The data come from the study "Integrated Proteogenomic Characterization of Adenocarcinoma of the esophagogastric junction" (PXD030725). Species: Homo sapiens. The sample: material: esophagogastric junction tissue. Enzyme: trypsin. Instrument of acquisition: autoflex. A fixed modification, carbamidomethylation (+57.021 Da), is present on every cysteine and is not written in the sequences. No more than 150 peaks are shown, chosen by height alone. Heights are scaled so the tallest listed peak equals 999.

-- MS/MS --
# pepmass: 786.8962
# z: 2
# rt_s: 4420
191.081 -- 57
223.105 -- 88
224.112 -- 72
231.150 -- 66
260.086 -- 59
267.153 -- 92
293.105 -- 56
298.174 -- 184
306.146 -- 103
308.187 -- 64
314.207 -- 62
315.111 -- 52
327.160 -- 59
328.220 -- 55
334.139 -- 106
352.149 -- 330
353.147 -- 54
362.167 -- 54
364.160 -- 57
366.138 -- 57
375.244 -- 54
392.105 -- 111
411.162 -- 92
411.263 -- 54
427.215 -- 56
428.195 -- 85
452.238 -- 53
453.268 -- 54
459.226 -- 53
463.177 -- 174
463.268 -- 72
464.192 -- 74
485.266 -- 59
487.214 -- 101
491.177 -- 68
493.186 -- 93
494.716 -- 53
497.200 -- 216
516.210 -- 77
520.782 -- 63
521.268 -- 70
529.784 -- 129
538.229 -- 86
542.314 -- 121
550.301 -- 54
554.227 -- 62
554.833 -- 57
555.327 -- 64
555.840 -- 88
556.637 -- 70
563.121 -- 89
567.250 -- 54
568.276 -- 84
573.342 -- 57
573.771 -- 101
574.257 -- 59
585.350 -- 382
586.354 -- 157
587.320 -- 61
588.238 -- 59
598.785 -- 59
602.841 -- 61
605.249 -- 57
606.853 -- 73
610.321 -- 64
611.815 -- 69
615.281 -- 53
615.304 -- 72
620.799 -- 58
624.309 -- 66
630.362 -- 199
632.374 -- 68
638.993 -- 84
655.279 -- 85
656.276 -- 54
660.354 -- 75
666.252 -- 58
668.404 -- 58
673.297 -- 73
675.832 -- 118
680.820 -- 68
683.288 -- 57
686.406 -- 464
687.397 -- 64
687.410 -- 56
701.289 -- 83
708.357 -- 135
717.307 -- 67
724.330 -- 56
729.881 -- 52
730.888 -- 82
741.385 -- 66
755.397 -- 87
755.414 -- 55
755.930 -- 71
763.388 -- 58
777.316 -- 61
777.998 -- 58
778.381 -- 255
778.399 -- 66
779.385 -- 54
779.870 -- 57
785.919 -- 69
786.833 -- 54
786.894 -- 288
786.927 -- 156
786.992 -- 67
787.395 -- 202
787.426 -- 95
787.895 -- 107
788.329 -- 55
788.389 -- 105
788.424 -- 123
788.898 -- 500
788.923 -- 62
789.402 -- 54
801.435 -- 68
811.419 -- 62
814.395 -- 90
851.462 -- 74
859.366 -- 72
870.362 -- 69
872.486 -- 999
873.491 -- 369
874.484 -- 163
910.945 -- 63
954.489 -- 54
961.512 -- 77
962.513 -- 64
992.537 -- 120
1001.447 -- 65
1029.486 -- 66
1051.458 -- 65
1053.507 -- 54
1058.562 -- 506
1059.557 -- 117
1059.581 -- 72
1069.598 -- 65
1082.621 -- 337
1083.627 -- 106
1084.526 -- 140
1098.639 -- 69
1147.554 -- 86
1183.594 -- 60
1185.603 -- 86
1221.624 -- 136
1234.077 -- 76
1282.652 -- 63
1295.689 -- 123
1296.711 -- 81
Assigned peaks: 630.36 y5+, 872.49 y7+ +LE, 1082.62 y9+ +PL, 1296.71 y11+ +DV, 392.11 b3+ +M[Oxidation]ED, 491.18 b4+ +V, 814.40 b7+ +PLL, 741.39 y6-H2O+, 778.38 p-NH3++, 786.89 p++, 787.40 p++ 13C, 787.90 p++ 13C2, 873.49 y7+ 13C, 1083.63 y9+ 13C
Proposed peptide: M[Oxidation]EDVPLLEPLICK (confident, 99%)
Elemental formula: C69H117N15O22S2 | Theoretical neutral mass: 1571.7939 Da | Error: -10.2 ppm | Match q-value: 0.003 | Observed mass: 1571.778 Da | Order not shown by the fragments: M1-E2, P5-L6, P9-K13